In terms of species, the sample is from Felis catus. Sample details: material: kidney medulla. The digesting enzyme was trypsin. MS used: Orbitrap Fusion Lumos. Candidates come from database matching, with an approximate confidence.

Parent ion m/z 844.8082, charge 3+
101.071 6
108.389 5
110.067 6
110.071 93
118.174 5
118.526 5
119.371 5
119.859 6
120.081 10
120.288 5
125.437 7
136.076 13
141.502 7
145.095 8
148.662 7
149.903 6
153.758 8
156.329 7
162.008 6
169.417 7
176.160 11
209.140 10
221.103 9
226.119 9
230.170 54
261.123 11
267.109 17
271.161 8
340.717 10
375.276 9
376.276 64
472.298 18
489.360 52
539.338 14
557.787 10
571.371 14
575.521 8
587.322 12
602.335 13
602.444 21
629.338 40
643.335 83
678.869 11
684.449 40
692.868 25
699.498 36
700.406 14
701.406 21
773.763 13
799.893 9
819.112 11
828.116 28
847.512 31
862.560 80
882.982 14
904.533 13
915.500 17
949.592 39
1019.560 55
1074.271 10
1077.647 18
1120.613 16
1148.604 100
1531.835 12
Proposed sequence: [+229.1629]-IEVLYGDEHVAQSPYILK[+229.1629]
Probability correct: 99%
Mods: a TMT 6/10/11-plex tag on the N-terminus and a TMT 6/10/11-plex tag on K18
Calculated monoisotopic mass: 2531.4041 Da
Precursor error: -0.5 ppm
Bonds covered: 15 of 17
Assignments: y1 = 376.276, y2 = 489.360, y3 = 602.444, y5 = 862.560, y6 = 949.592, y7 = 1077.647, b2 = 472.298, b3 = 571.371, b4 = 684.449, b5 = 847.512, b6 = 904.533, b7 = 1019.560, b8 = 1148.604, b9^2 = 643.335, b10^2 = 692.868, a8 = 1120.613, internal PY = 261.123, internal EH = 267.109, Imm-Q = 101.071, Imm-H = 110.071, Imm-Y = 136.076, cleaved tag = 230.170